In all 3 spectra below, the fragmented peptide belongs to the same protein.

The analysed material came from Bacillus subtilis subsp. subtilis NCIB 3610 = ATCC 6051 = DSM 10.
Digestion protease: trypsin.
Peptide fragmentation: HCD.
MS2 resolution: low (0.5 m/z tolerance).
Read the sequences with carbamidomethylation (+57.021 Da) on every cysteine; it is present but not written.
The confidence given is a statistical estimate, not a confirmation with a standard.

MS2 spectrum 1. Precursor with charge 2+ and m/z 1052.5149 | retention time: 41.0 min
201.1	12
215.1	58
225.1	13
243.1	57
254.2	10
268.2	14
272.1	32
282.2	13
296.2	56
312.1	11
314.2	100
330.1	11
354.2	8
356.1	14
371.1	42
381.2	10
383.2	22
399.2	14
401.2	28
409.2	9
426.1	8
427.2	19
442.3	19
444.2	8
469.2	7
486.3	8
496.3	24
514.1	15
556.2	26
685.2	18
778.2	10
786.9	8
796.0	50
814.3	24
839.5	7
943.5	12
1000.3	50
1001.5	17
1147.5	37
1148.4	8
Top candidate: EIALSPTTGSFGEEENAPVR - very high
Peak annotations: 215.1 is a2; 225.1 is b2-H2O; 243.1 is b2; 296.2 is b3-H2O; 314.2 is b3; 354.2 is y3-NH3; 371.1 is y3; 399.2 is a4; 409.2 is b4-H2O; 427.2 is b4; 442.3 is y4; 486.3 is a5; 496.3 is b5-H2O; 514.1 is b5; 556.2 is y5; 685.2 is y6; 786.9 is y15-H2O^2+; 796.0 is y15^2+; 814.3 is y7; 839.5 is y16^2+; 943.5 is y8; 1000.3 is y9; 1001.5 is y9 isotope; 1147.5 is y10; 1148.4 is y10 isotope

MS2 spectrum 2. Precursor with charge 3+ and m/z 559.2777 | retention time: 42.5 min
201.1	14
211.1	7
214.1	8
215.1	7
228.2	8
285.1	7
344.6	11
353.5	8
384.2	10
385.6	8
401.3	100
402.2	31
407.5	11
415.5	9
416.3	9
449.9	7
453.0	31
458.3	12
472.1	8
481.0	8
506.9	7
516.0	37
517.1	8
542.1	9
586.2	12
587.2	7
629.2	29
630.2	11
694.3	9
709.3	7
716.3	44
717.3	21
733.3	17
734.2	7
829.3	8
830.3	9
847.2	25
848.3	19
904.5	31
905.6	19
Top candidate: WRDQFNLSLDPER - very high
Peak annotations: 201.1 is y3^2+; 384.2 is y3-NH3; 401.3 is y3; 402.2 is y3 isotope; 458.3 is b3; 481.0 is b7^2+; 516.0 is y4; 517.1 is y4 isotope; 586.2 is b4; 629.2 is y5; 630.2 is y5 isotope; 716.3 is y6; 717.3 is y6 isotope; 733.3 is b5; 734.2 is b5 isotope; 847.2 is b6

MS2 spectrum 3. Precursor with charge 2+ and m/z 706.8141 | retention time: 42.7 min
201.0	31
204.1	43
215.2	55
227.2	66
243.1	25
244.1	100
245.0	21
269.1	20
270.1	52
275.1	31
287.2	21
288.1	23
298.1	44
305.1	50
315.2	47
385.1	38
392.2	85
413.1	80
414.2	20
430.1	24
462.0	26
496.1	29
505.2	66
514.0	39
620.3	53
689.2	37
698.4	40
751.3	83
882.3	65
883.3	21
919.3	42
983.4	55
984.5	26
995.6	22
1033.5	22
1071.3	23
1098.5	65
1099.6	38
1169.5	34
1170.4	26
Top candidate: WGADTMMDLSTGK - very high
Peak annotations: 204.1 is y2; 244.1 is b2; 287.2 is a3 or y3-H2O; 288.1 is y3-NH3; 305.1 is y3; 315.2 is b3; 392.2 is y4; 430.1 is b4; 505.2 is y5; 620.3 is y6; 751.3 is y7; 882.3 is y8; 883.3 is y8 isotope; 983.4 is y9; 984.5 is y9 isotope; 1098.5 is y10; 1099.6 is y10 isotope; 1169.5 is y11; 1170.4 is y11 isotope

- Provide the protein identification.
  Phosphomethylpyrimidine synthase (thiC, P45740).

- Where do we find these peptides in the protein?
  EIALSPTTGSFGEEENAPVR (38-57), WGADTMMDLSTGK (220-232), WRDQFNLSLDPER (507-519).

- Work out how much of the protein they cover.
  They account for 46 of the protein's 590 residues (8%).